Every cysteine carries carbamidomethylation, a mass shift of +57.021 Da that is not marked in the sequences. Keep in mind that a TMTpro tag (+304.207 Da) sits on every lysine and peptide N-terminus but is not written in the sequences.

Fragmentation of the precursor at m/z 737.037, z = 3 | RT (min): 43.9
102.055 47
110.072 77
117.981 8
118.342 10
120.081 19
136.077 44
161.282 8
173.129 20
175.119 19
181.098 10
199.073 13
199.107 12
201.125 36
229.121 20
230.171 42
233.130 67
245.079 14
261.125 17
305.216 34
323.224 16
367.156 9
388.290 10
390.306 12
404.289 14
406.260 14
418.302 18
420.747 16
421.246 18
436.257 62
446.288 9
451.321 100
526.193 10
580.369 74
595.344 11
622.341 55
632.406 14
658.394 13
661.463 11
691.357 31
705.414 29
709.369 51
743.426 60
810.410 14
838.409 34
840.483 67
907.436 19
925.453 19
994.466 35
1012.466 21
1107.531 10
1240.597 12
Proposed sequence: MWSESSLDEPYEK
ID confidence: probable
Modified residues: only the fixed ones; Chemical formula: C86[13C]14H151N17[15N]4O32S; Monoisotopic mass: 2208.0906 Da; Backbone bonds with an ion: 11 of 12; Protein's organism: Mus musculus; Observed mass: 2208.089 Da; Order taken from the database: L7-D8
Interpreted peaks: 102.055 (E immonium), 136.077 (Y immonium), 173.129 (internal-SL-CO), 201.125 (internal-SL), 229.121 (internal-LD), 233.130 (internal-PY-CO), 245.079 (internal-DE), 261.125 (internal-PY), 305.216 (intact tag), 420.747 (y4++), 436.257 (b1), 451.321 (y1), 580.369 (y2), 622.341 (b2), 691.357 (b3-H2O), 709.369 (b3), 743.426 (y3), 838.409 (b4), 840.483 (y4), 907.436 (b5-H2O), 925.453 (b5), 994.466 (b6-H2O), 1012.466 (b6), 1107.531 (b7-H2O), 1240.597 (b8)

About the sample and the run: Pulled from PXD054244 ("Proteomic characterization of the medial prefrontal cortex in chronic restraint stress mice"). Organism(s): Mus musculus. Experimental condition: material: medial prefrontal cortex. Enzyme: trypsin. The measurements were made on Orbitrap Fusion Lumos.